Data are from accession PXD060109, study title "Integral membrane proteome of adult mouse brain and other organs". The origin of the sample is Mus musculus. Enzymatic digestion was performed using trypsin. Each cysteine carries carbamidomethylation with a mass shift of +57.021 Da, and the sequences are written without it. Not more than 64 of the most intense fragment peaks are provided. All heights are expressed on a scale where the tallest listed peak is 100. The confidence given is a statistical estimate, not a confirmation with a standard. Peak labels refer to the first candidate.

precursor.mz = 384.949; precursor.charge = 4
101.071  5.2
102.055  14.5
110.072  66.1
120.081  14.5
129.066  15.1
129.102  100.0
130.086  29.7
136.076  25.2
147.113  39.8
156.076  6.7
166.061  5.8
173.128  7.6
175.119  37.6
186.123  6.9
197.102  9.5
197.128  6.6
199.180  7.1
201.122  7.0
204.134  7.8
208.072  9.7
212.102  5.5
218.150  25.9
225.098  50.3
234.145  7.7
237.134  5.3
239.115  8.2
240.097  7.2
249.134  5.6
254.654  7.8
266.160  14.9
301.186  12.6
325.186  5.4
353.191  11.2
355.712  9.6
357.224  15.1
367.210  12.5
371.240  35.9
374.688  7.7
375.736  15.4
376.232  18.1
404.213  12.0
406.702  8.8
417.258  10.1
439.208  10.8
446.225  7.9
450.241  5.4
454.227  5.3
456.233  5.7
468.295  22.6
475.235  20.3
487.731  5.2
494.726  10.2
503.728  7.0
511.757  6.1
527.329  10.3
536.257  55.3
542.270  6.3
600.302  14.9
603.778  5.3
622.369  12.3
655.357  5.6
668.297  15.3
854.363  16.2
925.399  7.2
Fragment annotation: {"imm. E": 102.06, "imm. H": 110.07, "y1-H2O": 129.10, "y1-NH3": 130.09, "y1": 147.11, "a2": 173.13, "b2": 201.12, "y2": 218.15, "internal SHK": 353.19, "b7-NH3^2+": 374.69, "y4": 404.21, "y12^3+": 446.23, "y13^3+": 475.24, "y9^2+": 487.73, "y10^2+": 536.26, "y11^2+": 600.30, "internal PSDRPN[+0.9840]": 668.30}
Rank 1: LSHKPSDRPN[+0.9840]GEAK, 95%
Monoisotopic mass: 1535.7692 Da; Intensity explained: 44%; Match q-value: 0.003; Protein match: Metabotropic glutamate receptor 7 (Grm7, Q68ED2); Position in protein: 876-889; Organism: Mus musculus; Observed mass: 1535.767 Da; Residues whose order the peaks leave open: S6-N10, G11-E12